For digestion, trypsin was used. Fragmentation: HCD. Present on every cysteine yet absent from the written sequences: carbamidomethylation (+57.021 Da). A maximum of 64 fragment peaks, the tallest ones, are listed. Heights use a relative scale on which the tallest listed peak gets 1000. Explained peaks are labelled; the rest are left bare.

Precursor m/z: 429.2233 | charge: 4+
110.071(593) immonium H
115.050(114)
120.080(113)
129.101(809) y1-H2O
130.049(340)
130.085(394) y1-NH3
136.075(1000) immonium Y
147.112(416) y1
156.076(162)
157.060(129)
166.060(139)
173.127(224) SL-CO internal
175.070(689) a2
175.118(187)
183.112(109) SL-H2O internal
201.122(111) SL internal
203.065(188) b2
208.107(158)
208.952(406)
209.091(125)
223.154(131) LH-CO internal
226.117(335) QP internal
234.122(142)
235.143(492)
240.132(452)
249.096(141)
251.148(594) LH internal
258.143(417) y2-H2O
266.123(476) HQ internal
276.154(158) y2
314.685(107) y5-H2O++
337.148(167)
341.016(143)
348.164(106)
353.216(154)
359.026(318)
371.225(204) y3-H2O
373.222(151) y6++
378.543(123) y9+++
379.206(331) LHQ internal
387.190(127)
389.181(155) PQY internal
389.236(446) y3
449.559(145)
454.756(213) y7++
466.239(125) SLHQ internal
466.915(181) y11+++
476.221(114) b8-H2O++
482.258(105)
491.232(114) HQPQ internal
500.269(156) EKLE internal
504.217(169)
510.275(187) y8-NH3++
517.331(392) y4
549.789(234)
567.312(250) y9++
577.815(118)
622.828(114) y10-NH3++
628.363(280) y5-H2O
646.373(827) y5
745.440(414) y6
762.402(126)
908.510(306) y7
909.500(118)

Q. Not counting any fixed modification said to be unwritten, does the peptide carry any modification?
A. No.

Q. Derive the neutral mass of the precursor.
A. 1712.864 Da, which is the difference m/z − 1.00728 multiplied by 4.

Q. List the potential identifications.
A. DSLHQPQYVEKLEK
Confidence: 0.99
Could also be: -

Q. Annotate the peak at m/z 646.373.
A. The annotation at m/z 646.373 is y5, which stands for the last 5 residues (EKLEK), charge 1+.